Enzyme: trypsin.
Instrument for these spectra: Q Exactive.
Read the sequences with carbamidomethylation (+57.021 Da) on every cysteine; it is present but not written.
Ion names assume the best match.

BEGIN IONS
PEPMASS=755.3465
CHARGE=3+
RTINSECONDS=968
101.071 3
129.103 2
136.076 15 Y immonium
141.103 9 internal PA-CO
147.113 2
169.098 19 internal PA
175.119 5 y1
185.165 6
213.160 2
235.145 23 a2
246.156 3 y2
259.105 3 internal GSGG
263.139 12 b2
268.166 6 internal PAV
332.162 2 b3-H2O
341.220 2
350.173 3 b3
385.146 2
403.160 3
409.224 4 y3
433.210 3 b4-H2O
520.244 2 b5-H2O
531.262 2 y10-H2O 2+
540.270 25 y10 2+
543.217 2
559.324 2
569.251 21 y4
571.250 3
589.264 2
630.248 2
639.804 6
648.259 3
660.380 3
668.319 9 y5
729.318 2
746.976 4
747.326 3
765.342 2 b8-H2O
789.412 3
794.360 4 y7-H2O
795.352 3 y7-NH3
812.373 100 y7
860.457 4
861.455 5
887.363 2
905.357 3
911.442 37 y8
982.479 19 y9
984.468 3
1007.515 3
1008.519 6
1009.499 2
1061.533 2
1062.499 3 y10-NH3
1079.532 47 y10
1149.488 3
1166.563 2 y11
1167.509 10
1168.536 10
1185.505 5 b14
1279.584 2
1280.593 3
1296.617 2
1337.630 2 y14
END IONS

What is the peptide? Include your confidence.
VYSTSSSAGSGGGSPAVGSVCYAR, confident, 99%